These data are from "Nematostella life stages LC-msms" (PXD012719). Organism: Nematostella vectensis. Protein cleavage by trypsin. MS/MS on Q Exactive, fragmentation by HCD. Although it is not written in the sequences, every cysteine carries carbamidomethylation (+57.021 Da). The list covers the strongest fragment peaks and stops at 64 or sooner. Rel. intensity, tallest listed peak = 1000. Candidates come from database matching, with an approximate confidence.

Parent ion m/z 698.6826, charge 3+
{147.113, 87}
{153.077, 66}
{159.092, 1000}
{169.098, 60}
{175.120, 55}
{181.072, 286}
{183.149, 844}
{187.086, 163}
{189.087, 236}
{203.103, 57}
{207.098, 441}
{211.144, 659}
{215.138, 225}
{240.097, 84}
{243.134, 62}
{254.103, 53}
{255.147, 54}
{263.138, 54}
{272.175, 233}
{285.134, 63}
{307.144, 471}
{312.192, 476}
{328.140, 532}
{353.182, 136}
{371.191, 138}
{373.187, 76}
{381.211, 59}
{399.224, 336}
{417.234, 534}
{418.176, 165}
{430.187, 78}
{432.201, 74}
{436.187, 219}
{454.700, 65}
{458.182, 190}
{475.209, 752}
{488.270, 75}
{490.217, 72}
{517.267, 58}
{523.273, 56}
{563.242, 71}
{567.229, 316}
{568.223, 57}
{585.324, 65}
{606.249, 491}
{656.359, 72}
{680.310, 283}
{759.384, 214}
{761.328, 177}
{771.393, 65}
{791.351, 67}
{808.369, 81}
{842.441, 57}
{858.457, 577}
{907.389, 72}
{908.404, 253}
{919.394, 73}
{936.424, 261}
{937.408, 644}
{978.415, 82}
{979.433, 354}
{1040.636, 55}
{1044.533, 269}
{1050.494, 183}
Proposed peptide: TTAKDLEVWIEQLMECK, confident
Chemical formula: C91H148N22O30S2; Calculated mass: 2093.0173 Da; Share of listed intensity explained: 35%; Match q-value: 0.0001; Order not fixed by the main ion series: A3-D5, L6-E7
What each peak is:
147.113,y1
307.144,y2
436.187,y3
567.229,y4
680.310,y5
808.369,y6
937.408,y7
1050.494,y8
203.103,b2
517.267,b5
759.384,b7
858.457,b8
1044.533,b9
418.176,y3-H2O
919.394,y7-H2O
371.191,b7-H2O²⁺
373.187,internal QLM
159.092,imm(W)